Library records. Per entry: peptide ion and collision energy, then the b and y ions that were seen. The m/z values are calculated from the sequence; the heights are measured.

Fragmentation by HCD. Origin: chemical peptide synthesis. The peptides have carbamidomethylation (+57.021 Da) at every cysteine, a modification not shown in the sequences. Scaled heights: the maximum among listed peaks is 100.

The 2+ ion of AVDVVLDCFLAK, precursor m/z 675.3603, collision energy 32
147.113, 10 [y1+]
171.113, 40 [b2+]
218.150, 17 [y2+]
286.140, 100 [b3+]
331.234, 14 [y3+]
385.208, 42 [b4+]
478.302, 8 [y4+]
483.260, 2 [y8++]
484.277, 8 [b5+]
597.361, 2 [b6+]
638.333, 17 [y5+]
753.360, 33 [y6+]
866.444, 58 [y7+]
965.512, 51 [y8+]
1064.581, 12 [y9+]
1179.608, 30 [y10+]

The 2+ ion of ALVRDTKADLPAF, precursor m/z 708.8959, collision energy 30
166.086, 4 [y1+]
185.128, 1 [b2+]
237.123, 8 [y2+]
334.176, 100 [y3+]
428.256, 2 [b8++]
447.260, 10 [y4+]
485.769, 7 [b9++]
542.311, 9 [b10++]
555.325, 4 [b5+]
590.838, 13 [b11++]
626.356, 23 [b12++]
656.373, 5 [b6+]
784.468, 5 [b7+]
855.505, 6 [b8+]
970.532, 49 [b9+]
1083.616, 77 [b10+]

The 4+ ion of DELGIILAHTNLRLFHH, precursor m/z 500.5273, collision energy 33
156.077, 100 [y1+]
245.077, 80 [b2+]
293.136, 6 [y2+]
358.161, 4 [b3+]
392.212, 6 [y9+++]
415.182, 4 [b4+]
415.892, 6 [y10+++]
453.586, 18 [y11+++]
491.281, 27 [y12+++]
519.286, 14 [y8++]
528.266, 1 [b5+]
528.976, 6 [y13+++]
547.983, 28 [y14+++]
553.288, 2 [y4+]
585.677, 10 [y15+++]
587.815, 35 [y9++]
623.334, 57 [y10++]
679.876, 60 [y11++]
736.418, 35 [y12++]
792.960, 2 [y13++]
821.470, 10 [y14++]
822.473, 6 [y6+]
936.516, 3 [y7+]
1037.564, 6 [y8+]
1174.623, 1 [y9+]

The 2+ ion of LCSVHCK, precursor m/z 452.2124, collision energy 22
147.113, 3 [y1+]
274.122, 37 [b2+]
307.143, 16 [y2+]
361.154, 5 [b3+]
395.670, 45 [y6++]
444.202, 16 [y3+]
543.271, 8 [y4+]
597.281, 8 [b5+]
630.303, 100 [y5+]
757.312, 3 [b6+]
790.333, 32 [y6+]

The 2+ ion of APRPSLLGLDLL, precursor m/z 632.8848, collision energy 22
132.102, 2 [y1+]
245.186, 16 [y2+]
325.198, 4 [b3+]
360.213, 7 [y3+]
396.740, 2 [b8++]
453.282, 8 [b9++]
473.297, 1 [y4+]
510.795, 100 [b10++]
530.318, 4 [y5+]
567.338, 88 [b11++]
622.367, 7 [b6+]
643.403, 4 [y6+]
735.451, 16 [b7+]
792.473, 7 [b8+]
905.557, 18 [b9+]
940.571, 3 [y9+]
1020.584, 56 [b10+]
1133.668, 6 [b11+]

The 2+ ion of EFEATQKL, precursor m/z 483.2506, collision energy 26
132.102, 18 [y1+]
245.155, 3 [y4++]
260.197, 48 [y2+]
277.118, 23 [b2+]
345.195, 5 [y6++]
388.255, 23 [y3+]
406.161, 8 [b3+]
418.729, 8 [y7++]
477.198, 3 [b4+]
489.303, 87 [y4+]
560.340, 100 [y5+]
689.383, 92 [y6+]
836.451, 7 [y7+]

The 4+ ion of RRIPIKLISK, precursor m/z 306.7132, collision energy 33
147.113, 39 [y1+]
157.108, 27 [b2++]
174.118, 1 [y3++]
213.650, 9 [b3++]
234.145, 100 [y2+]
262.177, 30 [b4++]
293.208, 13 [b7+++]
313.210, 11 [b2+]
318.719, 18 [b5++]
347.229, 24 [y3+]
382.766, 83 [b6++]
426.294, 4 [b3+]
439.308, 4 [b7++]
460.313, 7 [y4+]
523.346, 8 [b4+]
588.408, 2 [y5+]
636.430, 6 [b5+]
764.525, 4 [b6+]

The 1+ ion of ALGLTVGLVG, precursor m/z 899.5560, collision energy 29
175.108, 12 [y2+]
185.128, 9 [b2+]
242.150, 45 [b3+]
288.192, 5 [y3+]
345.213, 6 [y4+]
355.234, 38 [b4+]
444.282, 22 [y5+]
456.282, 52 [b5+]
545.329, 14 [y6+]
555.350, 47 [b6+]
612.372, 100 [b7+]
725.456, 75 [b8+]
824.524, 30 [b9+]